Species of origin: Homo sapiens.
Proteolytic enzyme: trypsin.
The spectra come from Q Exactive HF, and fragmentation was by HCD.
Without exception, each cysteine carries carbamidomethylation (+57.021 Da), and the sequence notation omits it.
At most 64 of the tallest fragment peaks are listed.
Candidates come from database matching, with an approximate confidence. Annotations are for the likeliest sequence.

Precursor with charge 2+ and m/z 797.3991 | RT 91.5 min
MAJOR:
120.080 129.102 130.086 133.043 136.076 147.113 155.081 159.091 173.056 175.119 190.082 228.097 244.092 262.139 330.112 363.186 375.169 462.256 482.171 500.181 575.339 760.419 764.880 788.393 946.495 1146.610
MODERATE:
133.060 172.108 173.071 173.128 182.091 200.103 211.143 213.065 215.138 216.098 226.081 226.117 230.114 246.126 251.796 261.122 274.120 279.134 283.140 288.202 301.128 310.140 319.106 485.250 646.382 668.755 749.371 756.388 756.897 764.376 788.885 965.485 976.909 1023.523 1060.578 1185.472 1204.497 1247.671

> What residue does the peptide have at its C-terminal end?
Lysine, K.

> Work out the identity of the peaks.
y1 147.113, y2 262.139, y3 363.186, y4 462.256, y5 575.339, y6 646.382, y7 760.419, y8 946.495, y10 1146.610, y11 1247.671, b2 200.103, y1-18 129.102, y1-17 130.086, b2-18 182.091, b3-64 283.140, b3-17 330.112, a2 172.108, p-18^2 788.393, p-17^2 788.885, IWNA internal 485.250, imm. W 159.091

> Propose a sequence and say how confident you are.
QAM(ox)TSIWNALVTDK - 0.99

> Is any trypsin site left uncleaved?
Zero missed sites.

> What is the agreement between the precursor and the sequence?
Error in ppm: -2.0 (calculated m/z 797.4007).

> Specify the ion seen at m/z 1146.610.
The peak at m/z 1146.610 comes from y10, that is, the last 10 residues (SIWNALVTDK), charge 1+.